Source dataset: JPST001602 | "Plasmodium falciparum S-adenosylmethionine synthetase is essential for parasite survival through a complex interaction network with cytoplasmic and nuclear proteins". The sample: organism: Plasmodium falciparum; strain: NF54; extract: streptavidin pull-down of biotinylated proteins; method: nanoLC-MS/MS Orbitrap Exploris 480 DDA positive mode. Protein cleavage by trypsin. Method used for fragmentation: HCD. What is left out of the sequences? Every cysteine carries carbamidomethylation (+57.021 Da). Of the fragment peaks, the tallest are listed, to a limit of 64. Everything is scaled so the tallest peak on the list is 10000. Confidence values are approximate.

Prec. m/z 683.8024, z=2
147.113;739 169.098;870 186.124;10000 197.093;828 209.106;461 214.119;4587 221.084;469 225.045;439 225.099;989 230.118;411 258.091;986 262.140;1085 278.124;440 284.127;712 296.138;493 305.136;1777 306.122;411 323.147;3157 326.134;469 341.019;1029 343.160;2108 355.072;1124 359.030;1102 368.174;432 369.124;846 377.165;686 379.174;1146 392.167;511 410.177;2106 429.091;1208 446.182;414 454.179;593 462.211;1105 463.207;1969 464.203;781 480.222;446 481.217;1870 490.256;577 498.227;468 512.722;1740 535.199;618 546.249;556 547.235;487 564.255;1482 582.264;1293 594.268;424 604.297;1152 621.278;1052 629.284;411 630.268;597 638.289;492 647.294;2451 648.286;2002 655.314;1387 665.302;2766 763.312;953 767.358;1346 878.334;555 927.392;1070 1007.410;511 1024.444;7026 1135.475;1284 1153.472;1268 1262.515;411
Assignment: NVEPCYNLDDK
Probability correct: 99%
Elemental formula: C57H87N15O22S
Mass error: +2.3 ppm
Share of listed intensity explained: 50%
Cleavages seen: 9 of 10
Neutral mass: 1365.590 Da
What each peak is: 186.124 [a2], 1024.444 [y8], 214.119 [b2], 343.160 [b3], 648.286 [PCYNL internal], 512.722 [y8++], 767.358 [y6], 1135.475 [y9-H2O], 1153.472 [y9], 604.297 [y5], 262.140 [y2], 927.392 [y7], 258.091 [PC internal], 763.312 [b6], 197.093 [b2-NH3], 464.203 [y7++], 147.113 [y1], 377.165 [y3], 535.199 [PCYN internal], 490.256 [y4], 1007.410 [y8-NH3], 326.134 [b3-NH3]